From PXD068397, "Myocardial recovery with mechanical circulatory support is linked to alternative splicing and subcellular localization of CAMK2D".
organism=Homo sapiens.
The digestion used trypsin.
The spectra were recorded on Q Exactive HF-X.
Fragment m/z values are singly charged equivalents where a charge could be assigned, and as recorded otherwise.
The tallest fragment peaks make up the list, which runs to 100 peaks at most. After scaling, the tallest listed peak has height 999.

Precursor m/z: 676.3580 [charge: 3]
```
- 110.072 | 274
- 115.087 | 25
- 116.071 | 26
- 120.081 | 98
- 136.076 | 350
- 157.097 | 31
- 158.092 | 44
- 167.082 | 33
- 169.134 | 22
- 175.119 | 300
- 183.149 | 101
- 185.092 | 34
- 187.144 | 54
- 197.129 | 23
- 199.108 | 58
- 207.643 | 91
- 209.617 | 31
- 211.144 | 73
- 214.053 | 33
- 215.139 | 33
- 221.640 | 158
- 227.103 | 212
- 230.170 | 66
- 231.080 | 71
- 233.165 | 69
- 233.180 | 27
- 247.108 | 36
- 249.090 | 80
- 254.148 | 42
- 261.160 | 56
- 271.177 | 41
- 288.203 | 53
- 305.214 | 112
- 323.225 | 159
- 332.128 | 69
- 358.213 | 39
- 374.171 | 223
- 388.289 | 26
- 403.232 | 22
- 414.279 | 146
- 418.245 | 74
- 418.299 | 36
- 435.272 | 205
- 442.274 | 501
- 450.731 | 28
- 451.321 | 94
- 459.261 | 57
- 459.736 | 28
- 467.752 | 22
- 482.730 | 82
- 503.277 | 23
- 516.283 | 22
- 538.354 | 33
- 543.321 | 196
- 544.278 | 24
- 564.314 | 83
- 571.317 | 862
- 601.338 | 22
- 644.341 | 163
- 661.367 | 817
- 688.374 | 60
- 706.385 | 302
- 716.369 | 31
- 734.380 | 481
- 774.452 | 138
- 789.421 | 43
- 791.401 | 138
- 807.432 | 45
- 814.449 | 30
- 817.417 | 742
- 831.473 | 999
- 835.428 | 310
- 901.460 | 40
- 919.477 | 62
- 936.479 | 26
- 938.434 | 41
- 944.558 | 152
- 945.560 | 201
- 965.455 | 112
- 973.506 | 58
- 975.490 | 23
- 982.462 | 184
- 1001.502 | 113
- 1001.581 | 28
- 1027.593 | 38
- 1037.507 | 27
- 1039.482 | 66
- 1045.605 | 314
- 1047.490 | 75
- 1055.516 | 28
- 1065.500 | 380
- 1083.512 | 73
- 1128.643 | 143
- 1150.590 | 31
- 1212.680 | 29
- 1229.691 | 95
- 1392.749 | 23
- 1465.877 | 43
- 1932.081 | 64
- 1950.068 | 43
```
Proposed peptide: (+304.21)-HEYTM(+15.99)TLGLPEFIR
Assignment confidence: 99%
Could also be: n/a
Chemical formula: C86[13C]7H144N20[15N]2O26S; Cleavages seen: 13 of 13; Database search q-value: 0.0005; Taxon: Homo sapiens
Ion assignments:
110.072 imm H
120.081 imm F
136.076 imm Y
158.092 y1-17
175.119 y1
183.149 int. LP-28
187.144 int. TL-28
197.129 int. TL-18
199.108 int. PE-28
211.144 int. LP
215.139 int. TL
221.640 b1^2+
227.103 int. PE
231.080 int. TM(+15.99)-18
233.165 int. FI-28
249.090 int. TM(+15.99)
261.160 int. FI
271.177 y2-17
288.203 y2
305.214 intact tag
374.171 int. PEF
414.279 a1
418.245 y3-17
435.272 y3
442.274 b1
482.730 b5-18^2+
543.321 a2
564.314 y4
571.317 b2
644.341 y5-17
661.367 y5
706.385 a3
716.369 b3-18
734.380 b3
774.452 y6
807.432 a4
814.449 y7-17
817.417 b4-18
831.473 y7
835.428 b4
944.558 y8
982.462 b5
1027.593 y9-18
1045.605 y9
1055.516 a6
1065.500 b6-18
1083.512 b6
1128.643 y10-64
1229.691 y11-64
1392.749 y12-64